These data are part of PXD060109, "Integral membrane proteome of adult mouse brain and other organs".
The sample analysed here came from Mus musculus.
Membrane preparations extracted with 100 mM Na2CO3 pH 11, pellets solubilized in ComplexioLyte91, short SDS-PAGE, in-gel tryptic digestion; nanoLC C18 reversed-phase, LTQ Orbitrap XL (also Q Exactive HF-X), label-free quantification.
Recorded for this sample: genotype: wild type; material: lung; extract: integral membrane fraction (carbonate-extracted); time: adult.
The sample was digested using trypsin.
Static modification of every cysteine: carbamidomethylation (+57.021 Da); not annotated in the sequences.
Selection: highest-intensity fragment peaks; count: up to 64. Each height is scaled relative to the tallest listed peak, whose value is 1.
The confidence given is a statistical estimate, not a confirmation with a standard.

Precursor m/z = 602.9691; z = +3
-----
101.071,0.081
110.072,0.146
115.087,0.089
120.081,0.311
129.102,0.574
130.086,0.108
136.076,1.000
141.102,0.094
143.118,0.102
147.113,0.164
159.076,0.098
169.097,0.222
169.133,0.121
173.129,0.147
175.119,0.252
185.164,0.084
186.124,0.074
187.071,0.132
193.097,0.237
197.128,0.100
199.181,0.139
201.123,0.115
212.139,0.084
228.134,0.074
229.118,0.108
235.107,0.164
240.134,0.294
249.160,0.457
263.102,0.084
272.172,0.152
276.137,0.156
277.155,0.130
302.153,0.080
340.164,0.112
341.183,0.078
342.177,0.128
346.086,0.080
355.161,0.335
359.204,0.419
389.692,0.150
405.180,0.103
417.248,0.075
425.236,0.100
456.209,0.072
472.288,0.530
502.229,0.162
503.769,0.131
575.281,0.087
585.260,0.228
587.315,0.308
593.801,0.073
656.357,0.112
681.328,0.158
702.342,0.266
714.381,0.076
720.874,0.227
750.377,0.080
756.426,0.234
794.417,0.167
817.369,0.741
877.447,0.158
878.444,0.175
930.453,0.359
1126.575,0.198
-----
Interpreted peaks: Imm-Y = 136.076, int. PV-CO = 169.133, y1 = 175.119, int. PV = 197.128, int. LN(deam)-CO = 201.123, y4-NH3++ = 228.134, int. LN(deam) = 229.118, a2 = 249.160, int. M(ox)K = 276.137, b2 = 277.155, y3-NH3 = 342.177, int. N(deam)DD = 346.086, y3 = 359.204, b6++ = 389.692, int. M(ox)KE = 405.180, y4 = 472.288, y5 = 587.315, b5 = 681.328, y6 = 702.342, b6-CH4SO = 714.381, y7 = 817.369, b7 = 877.447, b7 iso1 = 878.444, y8 = 930.453, y10 = 1126.575
Proposed sequence: YLM(ox)KEPVLN(deam)DDLPSR
Estimated confidence: very high
Close rivals: n/a
Modified residues: oxidation on M3 and deamidation on N9
Molecular formula: C79H127N19O27S
Theoretical neutral mass: 1805.8870 Da
Precursor mass error: -0.8 ppm
From protein: Dimethylaniline monooxygenase [N-oxide-forming] 2 (Fmo2, Q8K2I3)
Position in protein: 277-291
Neutral mass: 1805.885 Da
Order not fixed by the main ion series: Y1-L2, M3-E5, P13-S14